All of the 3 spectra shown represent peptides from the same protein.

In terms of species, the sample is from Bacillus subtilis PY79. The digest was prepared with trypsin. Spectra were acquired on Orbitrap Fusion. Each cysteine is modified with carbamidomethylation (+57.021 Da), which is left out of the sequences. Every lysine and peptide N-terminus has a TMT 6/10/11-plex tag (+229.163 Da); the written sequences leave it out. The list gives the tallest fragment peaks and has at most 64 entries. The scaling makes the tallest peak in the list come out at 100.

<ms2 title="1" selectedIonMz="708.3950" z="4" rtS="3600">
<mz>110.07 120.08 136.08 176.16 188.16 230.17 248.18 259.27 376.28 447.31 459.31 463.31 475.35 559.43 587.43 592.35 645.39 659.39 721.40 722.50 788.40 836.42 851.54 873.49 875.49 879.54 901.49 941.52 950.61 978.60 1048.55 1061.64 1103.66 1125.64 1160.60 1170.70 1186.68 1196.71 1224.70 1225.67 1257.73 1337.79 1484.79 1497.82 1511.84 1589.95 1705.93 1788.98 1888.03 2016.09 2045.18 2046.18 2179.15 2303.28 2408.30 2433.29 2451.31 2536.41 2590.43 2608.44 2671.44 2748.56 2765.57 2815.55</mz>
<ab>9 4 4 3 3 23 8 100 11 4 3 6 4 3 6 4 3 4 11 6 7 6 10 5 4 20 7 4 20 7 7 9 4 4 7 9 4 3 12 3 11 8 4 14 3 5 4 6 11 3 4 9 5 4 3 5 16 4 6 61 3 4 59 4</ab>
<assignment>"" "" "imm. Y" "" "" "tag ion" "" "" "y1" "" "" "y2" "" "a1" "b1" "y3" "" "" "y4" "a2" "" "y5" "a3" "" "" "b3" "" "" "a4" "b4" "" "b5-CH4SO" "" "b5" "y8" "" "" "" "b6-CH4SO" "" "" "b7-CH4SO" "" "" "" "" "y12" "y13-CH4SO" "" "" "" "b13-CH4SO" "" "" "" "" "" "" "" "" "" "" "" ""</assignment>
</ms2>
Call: KYEVM[Oxidation]YIIRPNIDEESK
ID confidence: 99%

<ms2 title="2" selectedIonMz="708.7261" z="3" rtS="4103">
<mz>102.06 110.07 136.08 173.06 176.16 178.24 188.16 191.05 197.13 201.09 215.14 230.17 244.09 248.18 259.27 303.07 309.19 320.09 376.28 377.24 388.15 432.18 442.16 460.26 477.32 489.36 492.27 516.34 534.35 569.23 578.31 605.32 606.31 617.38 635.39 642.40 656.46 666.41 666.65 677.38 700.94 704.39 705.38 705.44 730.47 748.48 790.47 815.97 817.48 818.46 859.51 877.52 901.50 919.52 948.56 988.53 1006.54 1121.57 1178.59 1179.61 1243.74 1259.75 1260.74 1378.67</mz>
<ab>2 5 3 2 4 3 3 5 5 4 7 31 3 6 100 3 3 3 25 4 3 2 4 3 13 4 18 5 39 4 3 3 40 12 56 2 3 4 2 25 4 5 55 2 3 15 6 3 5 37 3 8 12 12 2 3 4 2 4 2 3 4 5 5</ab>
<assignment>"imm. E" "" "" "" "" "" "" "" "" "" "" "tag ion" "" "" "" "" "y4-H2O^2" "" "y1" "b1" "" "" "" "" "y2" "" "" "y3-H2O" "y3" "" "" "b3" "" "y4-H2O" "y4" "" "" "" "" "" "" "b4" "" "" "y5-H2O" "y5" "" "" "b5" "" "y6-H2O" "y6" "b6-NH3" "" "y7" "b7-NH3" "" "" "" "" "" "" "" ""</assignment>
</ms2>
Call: FNNVLTSNGAEITGTK
ID confidence: 99%

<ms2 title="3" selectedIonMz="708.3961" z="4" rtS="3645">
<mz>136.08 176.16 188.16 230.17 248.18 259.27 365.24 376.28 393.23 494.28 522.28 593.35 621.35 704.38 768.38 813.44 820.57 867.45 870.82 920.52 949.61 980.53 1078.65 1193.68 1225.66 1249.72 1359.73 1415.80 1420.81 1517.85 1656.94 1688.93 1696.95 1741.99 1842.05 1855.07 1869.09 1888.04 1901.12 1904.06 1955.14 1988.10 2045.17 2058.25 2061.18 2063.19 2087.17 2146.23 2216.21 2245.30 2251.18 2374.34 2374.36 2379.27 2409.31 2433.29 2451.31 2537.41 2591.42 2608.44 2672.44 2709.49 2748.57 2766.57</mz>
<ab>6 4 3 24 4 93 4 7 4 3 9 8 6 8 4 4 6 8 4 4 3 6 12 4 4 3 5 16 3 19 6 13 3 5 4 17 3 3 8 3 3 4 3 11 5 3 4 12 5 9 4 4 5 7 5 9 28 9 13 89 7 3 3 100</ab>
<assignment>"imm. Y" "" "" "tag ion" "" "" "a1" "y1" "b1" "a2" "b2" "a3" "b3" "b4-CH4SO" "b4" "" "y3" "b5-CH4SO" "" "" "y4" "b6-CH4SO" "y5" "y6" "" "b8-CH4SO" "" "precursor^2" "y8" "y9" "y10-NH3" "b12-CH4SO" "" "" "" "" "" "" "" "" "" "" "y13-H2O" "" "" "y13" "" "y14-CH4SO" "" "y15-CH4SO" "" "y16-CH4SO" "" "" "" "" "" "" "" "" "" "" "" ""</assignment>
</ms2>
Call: YEVM[Oxidation]YIIRPNIDEESKK
ID confidence: 99%

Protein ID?
Small ribosomal subunit protein bS6 (rpsF, P21468).

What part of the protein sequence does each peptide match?
KYEVMYIIRPNIDEESK (3-19), YEVMYIIRPNIDEESKK (4-20), FNNVLTSNGAEITGTK (26-41).

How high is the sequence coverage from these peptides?
Covered residues: 34/95 (36%).